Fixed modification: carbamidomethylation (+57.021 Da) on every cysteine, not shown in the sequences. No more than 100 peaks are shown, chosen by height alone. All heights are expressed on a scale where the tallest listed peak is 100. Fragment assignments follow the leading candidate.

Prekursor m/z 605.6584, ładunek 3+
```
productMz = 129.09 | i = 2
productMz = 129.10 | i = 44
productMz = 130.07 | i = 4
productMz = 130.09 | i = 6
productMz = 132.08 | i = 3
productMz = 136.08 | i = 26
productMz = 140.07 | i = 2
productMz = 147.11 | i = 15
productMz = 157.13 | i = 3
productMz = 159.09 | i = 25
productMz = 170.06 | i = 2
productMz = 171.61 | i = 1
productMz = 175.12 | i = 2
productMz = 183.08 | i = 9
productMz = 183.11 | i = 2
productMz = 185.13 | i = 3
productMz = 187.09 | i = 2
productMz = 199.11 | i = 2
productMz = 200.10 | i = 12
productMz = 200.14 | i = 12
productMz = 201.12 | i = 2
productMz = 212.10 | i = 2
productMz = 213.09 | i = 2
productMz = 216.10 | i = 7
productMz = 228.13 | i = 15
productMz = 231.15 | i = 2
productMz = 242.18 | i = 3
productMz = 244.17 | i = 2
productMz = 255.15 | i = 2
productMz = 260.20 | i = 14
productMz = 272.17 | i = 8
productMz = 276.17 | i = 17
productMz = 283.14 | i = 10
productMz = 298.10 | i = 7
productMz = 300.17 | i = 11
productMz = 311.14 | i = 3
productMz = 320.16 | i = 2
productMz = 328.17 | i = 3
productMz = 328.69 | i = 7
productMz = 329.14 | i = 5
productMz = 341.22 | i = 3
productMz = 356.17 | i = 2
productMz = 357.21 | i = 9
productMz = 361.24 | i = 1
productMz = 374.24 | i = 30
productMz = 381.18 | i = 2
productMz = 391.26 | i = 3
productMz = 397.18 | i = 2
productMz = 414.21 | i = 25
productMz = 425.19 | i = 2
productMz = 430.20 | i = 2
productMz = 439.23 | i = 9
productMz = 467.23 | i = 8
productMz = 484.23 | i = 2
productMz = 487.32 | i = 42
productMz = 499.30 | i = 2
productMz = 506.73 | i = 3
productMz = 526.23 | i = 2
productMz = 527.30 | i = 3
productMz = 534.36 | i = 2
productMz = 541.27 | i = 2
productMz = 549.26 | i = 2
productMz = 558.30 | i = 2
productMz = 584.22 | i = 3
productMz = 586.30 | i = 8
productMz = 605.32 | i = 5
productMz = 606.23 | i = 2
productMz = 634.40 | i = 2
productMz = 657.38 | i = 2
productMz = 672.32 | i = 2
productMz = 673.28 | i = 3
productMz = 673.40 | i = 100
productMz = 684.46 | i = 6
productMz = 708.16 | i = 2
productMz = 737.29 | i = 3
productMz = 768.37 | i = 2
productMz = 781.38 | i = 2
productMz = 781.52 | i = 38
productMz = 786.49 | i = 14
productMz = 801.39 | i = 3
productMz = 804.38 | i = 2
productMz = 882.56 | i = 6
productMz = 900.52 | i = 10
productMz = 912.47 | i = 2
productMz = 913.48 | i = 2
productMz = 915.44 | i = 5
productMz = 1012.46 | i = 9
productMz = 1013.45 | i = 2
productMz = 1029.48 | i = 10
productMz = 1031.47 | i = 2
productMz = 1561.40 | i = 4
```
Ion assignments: 147.11 (y1 +K) | 260.20 (y2 +L) | 374.24 (y3 +N) | 487.32 (y4 +L) | 244.17 (y4^2) | 673.40 (y5 +W) | 786.49 (y6 +I) | 900.52 (y7 +N) | 276.17 (b2 +FK) | 439.23 (b3 +Y) | 586.30 (b4 +F) | 801.39 (b6 +NT) | 915.44 (b7 +N) | 1029.48 (b8 +N) | 129.10 (y1-H2O) | 130.09 (y1-NH3) | 242.18 (y2-H2O) | 357.21 (y3-NH3) | 328.69 (y5-NH3^2) | 1012.46 (b8-NH3) | 506.73 (b8-NH3^2) | 200.14 (int(NI-CO)) | 216.10 (int(NT)) | 228.13 (int(NI)) | 272.17 (int(IW-CO)) | 283.14 (int(YF-CO)) | 300.17 (int(IW)) | 311.14 (int(YF)) | 341.22 (int(LNL)) | 414.21 (int(NIW)) | 526.23 (int(YFNT)) | 527.30 (int(NIWL)) | 136.08 (immonium Y) | 159.09 (immonium W)
Ranking: {"FKYFNTNNIWLNLK": "confident, 99%"}
Chemical formula: C88H127N21O21; Precursor error: +1.0 ppm; Matched intensity: 72%; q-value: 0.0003; Measured neutral mass: 1813.953 Da; Order not shown by the fragments: F1-K2, N5-T6

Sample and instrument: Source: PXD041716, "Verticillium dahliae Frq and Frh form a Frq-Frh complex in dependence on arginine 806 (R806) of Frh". Species sampled: Verticillium dahliae JR2. Sample conditions: strain: JR2; material: mycelium; medium: simulated xylem medium; time: 2 days; extract: GFP pull-down eluate. Peptides were produced with trypsin as the protease. Instrument = Q Exactive HF. Fragments with a clear isotope pattern were recalculated as singly charged ions.